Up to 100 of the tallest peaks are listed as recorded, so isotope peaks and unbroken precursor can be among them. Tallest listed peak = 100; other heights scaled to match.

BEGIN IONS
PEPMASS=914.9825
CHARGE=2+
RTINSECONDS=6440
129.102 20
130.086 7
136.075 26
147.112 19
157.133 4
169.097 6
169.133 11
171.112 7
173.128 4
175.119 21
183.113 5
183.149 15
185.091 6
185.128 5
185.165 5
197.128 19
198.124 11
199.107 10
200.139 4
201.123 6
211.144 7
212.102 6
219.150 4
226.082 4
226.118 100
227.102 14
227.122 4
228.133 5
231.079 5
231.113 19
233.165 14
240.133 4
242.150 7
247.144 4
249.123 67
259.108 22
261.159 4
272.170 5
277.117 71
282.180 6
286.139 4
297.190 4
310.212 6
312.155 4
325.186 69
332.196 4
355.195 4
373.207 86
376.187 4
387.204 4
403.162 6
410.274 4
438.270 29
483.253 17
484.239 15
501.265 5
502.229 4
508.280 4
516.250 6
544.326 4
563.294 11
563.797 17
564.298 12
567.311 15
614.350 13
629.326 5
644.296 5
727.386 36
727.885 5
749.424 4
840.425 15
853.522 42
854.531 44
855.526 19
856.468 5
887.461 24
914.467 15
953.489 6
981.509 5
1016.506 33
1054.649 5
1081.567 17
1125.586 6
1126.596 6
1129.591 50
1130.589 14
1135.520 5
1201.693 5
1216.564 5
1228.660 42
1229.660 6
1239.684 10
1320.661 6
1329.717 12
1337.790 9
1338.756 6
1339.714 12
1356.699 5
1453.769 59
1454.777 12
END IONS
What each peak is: 147.112 is y1 | 373.207 is y3 | 501.265 is y4 | 614.350 is y5 | 887.461 is y7 | 1016.506 is y8 | 1129.591 is y9 | 1228.660 is y10 | 1453.769 is y12 | 727.386 is y12++ | 277.117 is b2 | 376.187 is b3 | 129.102 is y1-H2O | 130.086 is y1-NH3 | 355.195 is y3-H2O | 483.253 is y4-H2O | 484.239 is y4-NH3 | 259.108 is b2-H2O | 249.123 is a2 | 169.133 is internal VP-CO | 197.128 is internal VP | 198.124 is internal PQ-CO | 199.107 is internal PE-CO | 200.139 is internal QV-CO | 219.150 is internal FV-CO | 226.118 is internal PQ | 227.102 is internal PE | 228.133 is internal QV | 242.150 is internal LQ | 247.144 is internal FV | 325.186 is internal VPQ | 387.204 is internal C[Carbamidomethyl]IL | 403.162 is internal IEC[Carbamidomethyl] | 438.270 is internal PQVI | 502.229 is internal VIEC[Carbamidomethyl] | 516.250 is internal IEC[Carbamidomethyl]I | 567.311 is internal PQVIE | 227.122 is internal PQ iso1 | 727.885 is y12++ iso1 | 1130.589 is y9 iso1 | 1229.660 is y10 iso1 | 1454.777 is y12 iso1
Ranking:
* EFVPQVIEC[Carbamidomethyl]ILQPEK (prob. 99%)
Molecular formula: C83H133N19O25S
Precursor error: +3.5 ppm
Explained intensity: 64%
Bonds covered: 10 of 14
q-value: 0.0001
From protein: ABC transporter domain-containing protein (PANT1444_LOCUS2853, A0A7S0E382)
Location: 213-227
Taxon: Phaeocystis antarctica
Observed mass: 1827.950 Da
Residues the ladder does not order: E1-F2, P4-Q5, C9-I10, P13-E14

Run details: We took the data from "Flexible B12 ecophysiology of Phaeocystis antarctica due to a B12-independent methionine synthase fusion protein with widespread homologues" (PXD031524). Source organism: Phaeocystis antarctica. Tryptic digests of culture proteins; trap and C18 reverse-phase nano-LC (140 min gradient) on a Q Exactive Orbitrap, data-dependent top-10 MS2, label-free. The proteins were cleaved with trypsin. Run on Q Exactive.